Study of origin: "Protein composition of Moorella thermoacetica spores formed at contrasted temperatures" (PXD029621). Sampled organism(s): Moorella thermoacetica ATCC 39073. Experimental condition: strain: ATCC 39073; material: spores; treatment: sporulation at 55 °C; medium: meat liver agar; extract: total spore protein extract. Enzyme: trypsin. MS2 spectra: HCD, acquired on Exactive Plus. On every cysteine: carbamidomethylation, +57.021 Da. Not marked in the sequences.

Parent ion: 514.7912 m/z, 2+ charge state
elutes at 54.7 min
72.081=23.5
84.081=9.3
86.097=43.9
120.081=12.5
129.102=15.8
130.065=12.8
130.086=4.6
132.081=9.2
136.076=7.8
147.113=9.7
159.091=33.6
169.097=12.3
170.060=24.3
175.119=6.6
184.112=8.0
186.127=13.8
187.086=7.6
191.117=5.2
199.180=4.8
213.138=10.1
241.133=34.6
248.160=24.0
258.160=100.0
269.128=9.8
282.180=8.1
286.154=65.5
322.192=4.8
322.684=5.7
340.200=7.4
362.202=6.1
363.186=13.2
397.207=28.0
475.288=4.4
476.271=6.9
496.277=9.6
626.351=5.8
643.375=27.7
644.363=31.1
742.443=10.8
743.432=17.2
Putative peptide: WVVPALN[Deamidated]TK - fairly confident, 95%
Share of listed intensity explained: 66% | Backbone bonds with an ion: 6 of 8 | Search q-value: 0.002
Ions assigned: Imm-V = 72.08, Imm-K-17 = 84.08, Imm-L/I = 86.10, y1-18 = 129.10, y1-17 = 130.09, y1 = 147.11, Imm-W = 159.09, internal PA = 169.10, y2 = 248.16, a2 = 258.16, internal PAL = 282.18, b2 = 286.15, y6^2+ = 322.68, y3 = 363.19, internal PALN[Deamidated] = 397.21, y4 = 476.27, y6-18 = 626.35, y6 = 644.36, y7 = 743.43